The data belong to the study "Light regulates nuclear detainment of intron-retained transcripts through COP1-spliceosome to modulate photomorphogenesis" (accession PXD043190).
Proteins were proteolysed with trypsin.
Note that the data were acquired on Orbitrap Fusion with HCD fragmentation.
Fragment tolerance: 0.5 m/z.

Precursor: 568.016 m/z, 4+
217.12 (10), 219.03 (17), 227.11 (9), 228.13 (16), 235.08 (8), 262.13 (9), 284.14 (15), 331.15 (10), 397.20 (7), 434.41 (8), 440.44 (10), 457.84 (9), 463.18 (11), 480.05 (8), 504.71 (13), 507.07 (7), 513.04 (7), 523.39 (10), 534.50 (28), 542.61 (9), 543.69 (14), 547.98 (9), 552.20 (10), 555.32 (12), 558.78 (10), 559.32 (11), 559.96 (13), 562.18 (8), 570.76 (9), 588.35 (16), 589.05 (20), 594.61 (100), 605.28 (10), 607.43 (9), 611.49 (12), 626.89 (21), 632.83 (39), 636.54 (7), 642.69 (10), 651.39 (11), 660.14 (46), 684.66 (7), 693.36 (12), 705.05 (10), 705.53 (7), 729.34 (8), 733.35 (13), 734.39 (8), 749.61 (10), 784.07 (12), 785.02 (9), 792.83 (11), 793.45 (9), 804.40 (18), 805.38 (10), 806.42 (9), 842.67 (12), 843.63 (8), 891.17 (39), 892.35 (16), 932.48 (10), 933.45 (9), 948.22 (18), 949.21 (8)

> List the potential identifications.
GVAM[+15.9949]NPVEHPHGGGNHQHIGHA (99%)

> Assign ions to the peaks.
227.11 y2; 284.14 y3; 397.20 y4; 611.49 y12++; 660.14 y13++; 792.83 y15++; 842.67 y16++; 891.17 y17++; 594.61 y17+++; 948.22 y18++; 228.13 b3; 804.40 b16++